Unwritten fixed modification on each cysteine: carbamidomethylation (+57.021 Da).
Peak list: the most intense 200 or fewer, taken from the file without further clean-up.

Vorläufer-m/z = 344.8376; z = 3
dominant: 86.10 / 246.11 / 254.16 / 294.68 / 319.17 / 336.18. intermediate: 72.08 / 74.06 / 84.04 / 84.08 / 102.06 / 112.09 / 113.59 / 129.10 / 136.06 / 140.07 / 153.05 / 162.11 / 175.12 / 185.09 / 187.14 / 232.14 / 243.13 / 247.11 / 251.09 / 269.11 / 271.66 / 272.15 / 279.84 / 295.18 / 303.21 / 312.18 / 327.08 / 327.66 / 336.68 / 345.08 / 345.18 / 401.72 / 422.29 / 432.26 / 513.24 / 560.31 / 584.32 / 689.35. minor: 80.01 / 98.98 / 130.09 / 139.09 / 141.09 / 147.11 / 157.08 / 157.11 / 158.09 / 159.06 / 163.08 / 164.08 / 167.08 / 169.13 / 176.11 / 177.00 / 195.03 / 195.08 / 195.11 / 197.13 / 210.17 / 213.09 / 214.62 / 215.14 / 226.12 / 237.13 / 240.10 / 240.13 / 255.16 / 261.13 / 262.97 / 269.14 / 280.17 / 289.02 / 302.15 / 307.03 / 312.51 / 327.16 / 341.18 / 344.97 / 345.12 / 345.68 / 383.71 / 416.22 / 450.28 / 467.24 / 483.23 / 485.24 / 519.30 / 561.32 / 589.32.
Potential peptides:
* RPPVS[+79.9663]PSGR (0.95)
Formula: C40H70N15O15P
Calculated monoisotopic mass: 1031.4913 Da
Precursor error: -0.4 ppm
Explained intensity: 22%
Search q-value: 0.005
Observed mass: 1031.491 Da
Stretches of unproven order: R1-P2
Assigned peaks: 72.08 imm(V), 112.09 imm(R-NH3), 157.11 y1-H2O, 158.09 y1-NH3, 175.12 y1, 176.11 b3^2, 232.14 y2, 237.13 b2-NH3, 243.13 y5-H3PO4^2, 254.16 b2, 255.16 b2 isotope, 302.15 y3-NH3, 312.18 precursor-H3PO4^3, 319.17 y3, 341.18 y7-H3PO4^2, 416.22 y4, 422.29 a4, 450.28 b4, 485.24 y5-H3PO4, 519.30 b5-H3PO4, 584.32 y6-H3PO4

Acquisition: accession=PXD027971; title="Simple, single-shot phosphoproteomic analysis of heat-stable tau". Species in the dataset: Macaca mulatta and Rattus norvegicus. The sample: material: dorsolateral prefrontal cortex; time: 25.3 years of age; age group: aged; extract: heat-stable fraction, TiO2 phosphopeptide enrichment. Digestion protease: trypsin. The mass spectrometer was Q Exactive.